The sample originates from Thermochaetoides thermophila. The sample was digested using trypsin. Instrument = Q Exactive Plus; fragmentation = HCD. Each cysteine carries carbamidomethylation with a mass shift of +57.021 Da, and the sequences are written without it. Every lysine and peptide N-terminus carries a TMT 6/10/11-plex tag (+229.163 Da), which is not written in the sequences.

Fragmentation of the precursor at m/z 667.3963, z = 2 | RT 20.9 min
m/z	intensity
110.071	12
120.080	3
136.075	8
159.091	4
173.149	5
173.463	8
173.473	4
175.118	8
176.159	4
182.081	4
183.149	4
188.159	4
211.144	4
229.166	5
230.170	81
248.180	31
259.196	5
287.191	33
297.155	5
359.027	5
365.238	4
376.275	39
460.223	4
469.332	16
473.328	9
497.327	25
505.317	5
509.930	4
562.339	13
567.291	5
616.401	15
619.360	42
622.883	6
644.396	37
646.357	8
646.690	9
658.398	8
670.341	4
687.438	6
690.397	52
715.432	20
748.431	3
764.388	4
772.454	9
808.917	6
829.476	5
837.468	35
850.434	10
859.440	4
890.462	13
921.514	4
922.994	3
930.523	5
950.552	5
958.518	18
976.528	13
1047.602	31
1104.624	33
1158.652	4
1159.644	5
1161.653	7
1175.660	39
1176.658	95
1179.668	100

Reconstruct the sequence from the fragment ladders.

Precursor m/z 667.3963 at 2+ works out to 1332.778 Da neutral mass.

Here is the y series, read from the C-terminus and starting from water plus a proton (19.018):
y1 376.275: +357.257 = K(+229.16)
y2 505.317: +129.042 = E
y3 562.339: +57.022 = G
y4 619.360: +57.021 = G
y5 690.397: +71.037 = A
y6 837.468: +147.071 = F
y7 950.552: +113.084 = L/I
y8 1047.602: +97.050 = P
Whole peptide (MH+) minus the last y ion: 286.18 = G with the terminal +229.16

The b series is read from the N-terminus and starts from a proton (1.007):
b1 287.191: +286.184 = G with the terminal +229.16
b3 497.327: +210.136 = a gap that fits L/I + P (order open)
b4 644.396: +147.069 = F
b5 715.432: +71.036 = A
b6 772.454: +57.022 = G
b7 829.476: +57.022 = G
b8 958.518: +129.042 = E
Gap between the last b ion and the whole peptide (MH+, less water): 357.26 = K(+229.16)

Answer: the peptide is GPLFAGGEK, with calculated mass 1332.781 Da. The ladders do not distinguish L from I.

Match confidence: 0.99
Fragment assignments: 230.170 intact tag | 690.397 y5 | 619.360 y4 | 376.275 y1 | 644.396 b4 | 837.468 y6 | 287.191 b1 | 1047.602 y8 | 497.327 b3 | 715.432 b5 | 958.518 b8 | 469.332 a3 | 616.401 a4 | 562.339 y3 | 772.454 b6 | 658.398 precursor-18^2+ | 687.438 a5 | 829.476 b7 | 930.523 a8 | 950.552 y7 | 505.317 y2 | 259.196 a1 | 120.080 imm(F)